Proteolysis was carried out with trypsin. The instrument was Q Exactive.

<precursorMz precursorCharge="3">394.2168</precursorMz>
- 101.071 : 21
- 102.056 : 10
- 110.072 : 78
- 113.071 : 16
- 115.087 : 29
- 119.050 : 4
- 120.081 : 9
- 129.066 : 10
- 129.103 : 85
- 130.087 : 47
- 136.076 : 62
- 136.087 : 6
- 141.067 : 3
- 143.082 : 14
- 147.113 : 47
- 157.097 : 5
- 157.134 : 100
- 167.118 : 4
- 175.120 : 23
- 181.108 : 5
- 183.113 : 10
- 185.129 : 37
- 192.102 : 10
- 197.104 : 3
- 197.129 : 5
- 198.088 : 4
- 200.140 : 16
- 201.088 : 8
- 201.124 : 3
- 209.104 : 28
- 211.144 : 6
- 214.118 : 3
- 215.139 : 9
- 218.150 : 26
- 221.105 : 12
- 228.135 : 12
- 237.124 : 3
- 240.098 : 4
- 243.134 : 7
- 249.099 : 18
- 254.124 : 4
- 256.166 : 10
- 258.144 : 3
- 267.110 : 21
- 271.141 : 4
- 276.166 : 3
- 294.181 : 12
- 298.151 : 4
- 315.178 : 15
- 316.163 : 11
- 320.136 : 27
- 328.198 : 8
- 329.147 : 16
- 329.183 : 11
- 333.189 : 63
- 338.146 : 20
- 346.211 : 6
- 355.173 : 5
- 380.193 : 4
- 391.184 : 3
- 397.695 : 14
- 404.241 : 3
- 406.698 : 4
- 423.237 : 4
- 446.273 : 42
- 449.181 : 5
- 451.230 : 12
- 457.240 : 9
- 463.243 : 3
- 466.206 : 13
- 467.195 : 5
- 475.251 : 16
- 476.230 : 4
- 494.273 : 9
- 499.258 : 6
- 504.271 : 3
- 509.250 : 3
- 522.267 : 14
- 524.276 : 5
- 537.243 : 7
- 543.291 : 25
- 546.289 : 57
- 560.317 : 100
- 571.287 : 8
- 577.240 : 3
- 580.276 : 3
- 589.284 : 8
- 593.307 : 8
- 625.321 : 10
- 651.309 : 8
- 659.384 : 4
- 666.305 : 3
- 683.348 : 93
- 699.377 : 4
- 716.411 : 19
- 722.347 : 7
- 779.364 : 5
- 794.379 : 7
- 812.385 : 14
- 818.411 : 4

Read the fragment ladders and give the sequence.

From precursor m/z 394.2168 and charge 3+, the neutral mass comes to 1179.629 Da.

Start at 19.018 (water plus a proton) and follow the y series from the C-terminus:
y1 147.113: +128.095 = K
y2 218.150: +71.037 = A
y3 346.211: +128.061 = Q
y4 475.251: +129.040 = E
y5 546.289: +71.038 = A
y6 683.348: +137.059 = H
y7 812.385: +129.037 = E
Gap from the last y ion to MH+: 368.25 = a stretch that the mass alone does not identify

From the N-terminus, the b series, with one proton (1.007) as its origin:
b2 185.129: +184.122 = possibly A + L/I (order not shown)
b3 256.166: +71.037 = A

Given the precursor mass, the b ion at 256.166 and the y ion at 812.385 break bonds that are 113.09 apart: L/I

These steps get as far as [184.122 Da]ALEHAEQAK, leaving the gaps open. I and L are not distinguished.

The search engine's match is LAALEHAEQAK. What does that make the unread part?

- LA: calculated 184.121, observed 184.122
Its calculated mass is 1179.625 Da, and the precursor gives 1179.629.

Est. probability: 0.99
What each peak is:
157.134 → a2
683.348 → y6
129.103 → y1-H2O
110.072 → imm. H
546.289 → y5
130.087 → y1-NH3
147.113 → y1
185.129 → b2
320.136 → int(EHA-H2O)
218.150 → y2
101.071 → imm. Q
338.146 → int(EHA)
200.140 → y2-H2O
475.251 → y4
329.147 → int(AEQ)
812.385 → y7
397.695 → y7-H2O 2+
466.206 → int(HAEQ)
451.230 → int(ALEH)
329.183 → y3-NH3
102.056 → imm. E
256.166 → b3
457.240 → y4-H2O
328.198 → y3-H2O
794.379 → y7-H2O
346.211 → y3
406.698 → y7 2+
167.118 → b2-H2O
380.193 → int(LEH)
463.243 → y8 2+
509.250 → b10-NH3 2+
201.124 → y2-NH3
Further peaks fit a co-eluting peptide: AGVNLGTR (2+, m/z 394.23): b2 129.066, y1 175.120, b3 228.135, y2 276.166, y3 333.189, y4 446.273, y5 560.317, y6 659.384, y7 716.411